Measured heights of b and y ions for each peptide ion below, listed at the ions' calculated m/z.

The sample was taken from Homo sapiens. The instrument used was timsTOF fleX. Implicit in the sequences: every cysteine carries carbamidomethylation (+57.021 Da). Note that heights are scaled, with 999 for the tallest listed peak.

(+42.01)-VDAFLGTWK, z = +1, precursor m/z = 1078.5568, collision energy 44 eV
257.1132   762 "b2"
328.1503   855 "b3"
475.2187   999 "b4"
491.2613   601 "y4"
588.3028   517 "b5"
604.3453   449 "y5"
645.3243   593 "b6"
746.3719   372 "b7"
751.4138   508 "y6"
822.4509   305 "y7"
932.4512   203 "b8"
937.4778   322 "y8"

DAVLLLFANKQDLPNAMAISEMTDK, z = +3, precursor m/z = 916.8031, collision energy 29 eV
363.1874   938 "y3"
399.2238   469 "b4"
494.2279   642 "y4"
607.3506   642 "b11(2+)"
623.2705   591 "y5"
625.3920   581 "b6"
654.3021   918 "y12(2+)"
664.8641   693 "b12(2+)"
710.3026   398 "y6"
710.8442   703 "y13(2+)"
721.4061   999 "b13(2+)"
768.3577   612 "y14(2+)"
772.4603   479 "b7"
823.3866   734 "y7"
843.4975   347 "b8"
862.4725   958 "b16(2+)"
894.4237   662 "y8"
896.4344   387 "y16(2+)"
927.9927   510 "b17(2+)"
963.5113   734 "b18(2+)"
1020.0533   500 "b19(2+)"
1025.4642   214 "y9"
1062.5087   764 "y19(2+)"
1063.5693   887 "b20(2+)"
1119.0507   785 "y20(2+)"
1210.5442   296 "y11"
1244.1348   581 "b23(2+)"
1307.5970   489 "y12"
1328.7208   306 "b12"
1441.8049   469 "b13"

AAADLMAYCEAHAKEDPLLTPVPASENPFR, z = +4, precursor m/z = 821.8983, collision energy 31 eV
214.1186   487 "b3"
329.1456   339 "b4"
442.2296   512 "b5"
459.2274   883 "y8(2+)"
508.7616   627 "y9(2+)"
533.2831   677 "y4"
557.2880   561 "y10(2+)"
607.8118   586 "y11(2+)"
749.3577   429 "y6"
807.3705   619 "b8"
820.3948   520 "y7"
874.3743   545 "b16(2+)"
917.4476   619 "y8"
1016.5160   371 "y9"
1086.5087   694 "b20(2+)"
1113.5687   190 "y10"
1184.5692   999 "b22(2+)"

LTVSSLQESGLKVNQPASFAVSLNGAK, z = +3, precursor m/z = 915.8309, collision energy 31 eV
389.2143   373 "y4"
401.2395   434 "b4"
502.2984   439 "y5"
581.3168   500 "y12(2+)"
589.3304   247 "y6"
601.3555   241 "b6"
645.3461   999 "y13(2+)"
671.8824   280 "b13(2+)"
688.3988   505 "y7"
728.9039   565 "b14(2+)"
729.4141   346 "b7"
751.9017   434 "y15(2+)"
759.4359   181 "y8"
792.9332   417 "b15(2+)"
858.4567   203 "b8"
872.4912   307 "y17(2+)"
876.9781   274 "b17(2+)"
901.0020   220 "y18(2+)"
906.5043   302 "y9"
920.4942   560 "b18(2+)"
944.5180   236 "y19(2+)"
945.4888   329 "b9"
993.5364   324 "y10"
1002.5102   280 "b10"
1009.0393   428 "y20(2+)"
1029.5470   357 "b20(2+)"
1073.0686   176 "y21(2+)"
1079.0812   340 "b21(2+)"
1115.5942   170 "b11"
1129.6106   494 "y22(2+)"
1161.6262   329 "y12"
1179.1392   148 "b23(2+)"
1216.6426   406 "y24(2+)"
1243.6892   198 "b12"
1266.1769   324 "y25(2+)"
1300.1899   263 "b26(2+)"
1403.7278   274 "y14"
1456.8005   55 "b14"
1584.8591   181 "b15"

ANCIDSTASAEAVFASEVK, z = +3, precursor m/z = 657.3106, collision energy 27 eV
462.2558   987 "y4"
533.2930   551 "y5"
680.3614   425 "y6"
762.3087   999 "b7"
779.4298   632 "y7"
833.3458   643 "b8"
850.4669   103 "y8"
920.3778   700 "b9"
979.5095   827 "y9"
1050.5466   597 "y10"
1191.4946   769 "b12"

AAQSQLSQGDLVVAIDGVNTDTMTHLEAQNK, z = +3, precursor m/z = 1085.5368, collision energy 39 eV
460.2514   795 "y4"
486.2307   999 "b5"
599.3148   831 "b6"
686.3468   987 "b7"
702.3781   903 "y6"
814.4053   241 "b8"
871.4268   686 "b9"
887.4072   867 "y16(2+)"
943.9493   734 "y17(2+)"
1099.5378   156 "b11"
1198.6062   746 "b12"
1221.1025   782 "y23(2+)"
1285.1317   879 "y24(2+)"
1328.6478   325 "y25(2+)"
1368.7118   855 "b14"
1385.1898   819 "y26(2+)"

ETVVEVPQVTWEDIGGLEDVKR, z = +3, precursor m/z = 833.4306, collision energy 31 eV
330.1660   433 "b3"
429.2344   385 "b4"
558.2770   619 "b5"
646.3519   224 "y5"
657.3454   561 "b6"
759.3834   235 "y13(2+)"
808.9175   433 "y14(2+)"
873.4789   134 "y8"
921.4733   999 "y16(2+)"
971.0074   385 "y17(2+)"
981.5251   48 "b9"
986.5629   294 "y9"
1035.5287   433 "y18(2+)"
1082.5729   144 "b10"
1085.0630   411 "y19(2+)"
1101.5898   422 "y10"
1134.5972   235 "y20(2+)"

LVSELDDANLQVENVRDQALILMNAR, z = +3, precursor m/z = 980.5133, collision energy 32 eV
429.2344   588 "b4"
515.2973   966 "y9(2+)"
542.3184   555 "b5"
650.8613   999 "y11(2+)"
772.3723   755 "b7"
957.4524   688 "b9"
1112.0662   444 "b20(2+)"
1199.6108   799 "y21(2+)"
1256.1528   577 "y22(2+)"
1297.6635   644 "b12"
1364.1902   533 "y24(2+)"

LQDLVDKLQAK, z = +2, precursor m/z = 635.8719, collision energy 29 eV
242.1499   336 "b2"
346.2085   265 "y3"
357.1768   393 "b3"
459.2926   166 "y4"
470.2609   341 "b4"
569.3293   402 "b5"
587.3875   592 "y5"
684.3563   99 "b6"
702.4145   999 "y6"
801.4829   606 "y7"
812.4512   279 "b7"
914.5670   350 "y8"
925.5353   251 "b8"
1029.5939   705 "y9"
1053.5939   402 "b9"
1124.6310   170 "b10"
1157.6525   57 "y10"

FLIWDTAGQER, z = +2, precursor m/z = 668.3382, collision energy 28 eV
261.1598   679 "b2"
374.2438   530 "b3"
489.2416   419 "y4"
560.2787   721 "y5"
560.3231   314 "b4"
661.3264   530 "y6"
675.3501   567 "b5"
776.3533   999 "y7"
776.3978   469 "b6"
847.4349   296 "b7"
904.4564   456 "b8"
962.4326   833 "y8"
1075.5167   635 "y9"

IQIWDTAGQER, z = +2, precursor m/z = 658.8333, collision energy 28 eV
242.1499   443 "b2"
304.1616   190 "y2"
355.2340   661 "b3"
432.2201   125 "y3"
489.2416   583 "y4"
541.3133   301 "b4"
560.2787   297 "y5"
656.3402   217 "b5"
661.3264   405 "y6"
757.3879   150 "b6"
776.3533   999 "y7"
828.4250   115 "b7"
885.4465   23 "b8"
962.4326   989 "y8"
1075.5167   506 "y9"
1142.5476   75 "b10"
1203.5753   213 "y10"